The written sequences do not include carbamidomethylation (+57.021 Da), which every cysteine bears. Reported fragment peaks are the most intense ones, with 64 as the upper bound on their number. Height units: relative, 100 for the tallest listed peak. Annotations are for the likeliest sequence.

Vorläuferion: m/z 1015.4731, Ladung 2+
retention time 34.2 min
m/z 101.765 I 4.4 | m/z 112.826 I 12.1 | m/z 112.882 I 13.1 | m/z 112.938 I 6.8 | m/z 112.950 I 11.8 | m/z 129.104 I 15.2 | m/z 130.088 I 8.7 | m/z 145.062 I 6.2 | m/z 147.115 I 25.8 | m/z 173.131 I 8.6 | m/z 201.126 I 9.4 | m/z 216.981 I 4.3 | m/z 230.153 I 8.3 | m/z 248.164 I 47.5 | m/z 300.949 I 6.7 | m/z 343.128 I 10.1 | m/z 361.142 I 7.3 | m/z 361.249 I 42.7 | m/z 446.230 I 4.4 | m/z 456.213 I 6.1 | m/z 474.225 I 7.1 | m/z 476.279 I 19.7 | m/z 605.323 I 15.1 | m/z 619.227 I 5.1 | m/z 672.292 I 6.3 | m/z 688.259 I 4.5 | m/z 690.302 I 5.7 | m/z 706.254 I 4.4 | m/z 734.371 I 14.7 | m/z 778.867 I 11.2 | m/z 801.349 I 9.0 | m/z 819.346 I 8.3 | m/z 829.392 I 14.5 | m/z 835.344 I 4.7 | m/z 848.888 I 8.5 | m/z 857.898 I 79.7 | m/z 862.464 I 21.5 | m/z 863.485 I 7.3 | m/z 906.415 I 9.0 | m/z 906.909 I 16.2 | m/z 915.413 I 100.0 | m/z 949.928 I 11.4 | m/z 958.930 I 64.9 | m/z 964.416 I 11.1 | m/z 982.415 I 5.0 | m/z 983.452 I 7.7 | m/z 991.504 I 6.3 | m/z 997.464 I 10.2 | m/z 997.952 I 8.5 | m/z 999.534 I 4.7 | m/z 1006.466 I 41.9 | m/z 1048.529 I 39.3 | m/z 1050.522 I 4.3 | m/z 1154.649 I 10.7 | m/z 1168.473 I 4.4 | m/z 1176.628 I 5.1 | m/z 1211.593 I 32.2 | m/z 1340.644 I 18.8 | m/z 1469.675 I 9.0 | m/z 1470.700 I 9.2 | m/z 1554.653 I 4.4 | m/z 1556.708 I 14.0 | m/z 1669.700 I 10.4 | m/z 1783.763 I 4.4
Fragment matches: 129.104 -> y1-H2O+, 130.088 -> y1-NH3+, 147.115 -> y1+, 173.131 -> a2+, 201.126 -> b2+, 230.153 -> y2-H2O+, 248.164 -> y2+, 361.142 -> int SN[+0.9840]GT, 361.249 -> y3+, 446.230 -> a5+, 456.213 -> b5-H2O+, 474.225 -> b5+, 476.279 -> y4+, 605.323 -> y5+, 672.292 -> b7-H2O+, 690.302 -> b7+, 734.371 -> y6+, 778.867 -> y13++, 819.346 -> b8+, 829.392 -> y14++, 835.344 -> b15++, 848.888 -> y15-H2O++, 857.898 -> y15++, 862.464 -> y7+, 906.415 -> y16-H2O++, 906.909 -> y16-NH3++, 915.413 -> y16++, 949.928 -> y17-H2O++, 958.930 -> y17++, 982.415 -> b9+, 991.504 -> y8+, 1006.466 -> prec-H2O++, 1048.529 -> y9+, 1168.473 -> b11+, 1211.593 -> y10+, 1340.644 -> y11+, 1469.675 -> y12+, 1554.653 -> b14+, 1556.708 -> y13+, 1669.700 -> b15+
Proposed peptide: ISN[+0.9840]GTSEEYGEKEEDLTK (confidence 99%)
PTMs: deamidation on N3 | Chemical formula: C84H132N20O38 | Monoisotopic mass: 2028.9011 Da | Mass error: +15.0 ppm | Intensity explained: 81% | Cleavages seen: 17 of 17 | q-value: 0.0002 | Species: Brochothrix thermosphacta | Stretches of unproven order: none

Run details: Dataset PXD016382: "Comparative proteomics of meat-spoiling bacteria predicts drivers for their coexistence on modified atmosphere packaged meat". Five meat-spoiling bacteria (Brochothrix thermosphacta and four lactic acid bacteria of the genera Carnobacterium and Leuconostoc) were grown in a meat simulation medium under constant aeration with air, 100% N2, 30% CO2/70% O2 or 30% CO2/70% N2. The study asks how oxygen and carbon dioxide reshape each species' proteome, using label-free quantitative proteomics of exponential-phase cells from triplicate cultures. Recorded for this sample: material: bacterial cells; medium: meat simulation medium; time: exponential growth phase. Proteolytic enzyme: trypsin. Acquired on Q Exactive HF-X with HCD.